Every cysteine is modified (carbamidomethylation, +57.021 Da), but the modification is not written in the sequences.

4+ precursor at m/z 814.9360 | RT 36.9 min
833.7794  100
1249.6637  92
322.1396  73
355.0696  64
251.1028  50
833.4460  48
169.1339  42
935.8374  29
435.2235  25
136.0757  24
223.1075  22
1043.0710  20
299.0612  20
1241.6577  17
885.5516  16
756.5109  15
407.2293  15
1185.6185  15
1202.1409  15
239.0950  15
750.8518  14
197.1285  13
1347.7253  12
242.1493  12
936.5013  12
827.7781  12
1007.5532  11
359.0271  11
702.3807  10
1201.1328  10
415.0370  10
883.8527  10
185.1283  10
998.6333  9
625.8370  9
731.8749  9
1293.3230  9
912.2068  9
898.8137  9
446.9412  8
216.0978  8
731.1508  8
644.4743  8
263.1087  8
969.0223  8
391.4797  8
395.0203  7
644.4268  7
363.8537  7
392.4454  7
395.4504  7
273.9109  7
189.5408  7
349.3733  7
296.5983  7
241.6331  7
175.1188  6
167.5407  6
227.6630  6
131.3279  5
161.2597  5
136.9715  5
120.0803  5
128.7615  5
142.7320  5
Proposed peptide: SYALQPVPSTQASIRGEESEQIELLNIRK
Certainty: 0.90
Formula: C141H234N40O48; Theoretical neutral mass: 3255.7099 Da; Precursor mass error: +1.5 ppm; Matched intensity: 58%; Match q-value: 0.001; Neutral mass: 3255.715 Da
Interpreted peaks:
136.08: immonium Y
169.13: internal-PV-CO
185.13: internal-AL
197.13: internal-PV
223.11: a2
242.15: internal-LQ
251.10: b2
322.14: b3
407.23: a4
435.22: b4
756.51: y6
833.45: y22^3
833.78: y22^3 iso1
885.55: y7
898.81: y24^3
998.63: y8
1007.55: y17^2
1043.07: y18^2
1201.13: y21^2
1249.66: y22^2
1347.73: y24^2

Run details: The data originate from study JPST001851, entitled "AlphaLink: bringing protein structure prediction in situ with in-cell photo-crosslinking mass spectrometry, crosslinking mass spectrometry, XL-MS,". The sample under study is from Escherichia coli. Escherichia coli K12 cells were grown with the photo-reactive amino acid photo-leucine and UV crosslinked in vivo; the membrane fraction was digested and crosslinked peptides enriched by strong cation exchange and size-exclusion chromatography. The crosslinks serve as distance restraints for AlphaLink, a modified AlphaFold2 that integrates experimental contacts into structure prediction. Experimental condition: run type: fraction series; strain: K12; material: cells; treatment: photo-leucine labelling and in-cell UV crosslinking; dose: 0.75 mM photo-leucine; time: 22 h growth; medium: M9 minimal medium with 0.2% glucose; extract: membrane fraction, crosslinked peptides enriched by SCX and SEC; fraction: SCX18_SEC6. Digestion enzyme: trypsin. Acquired on Orbitrap Fusion Lumos.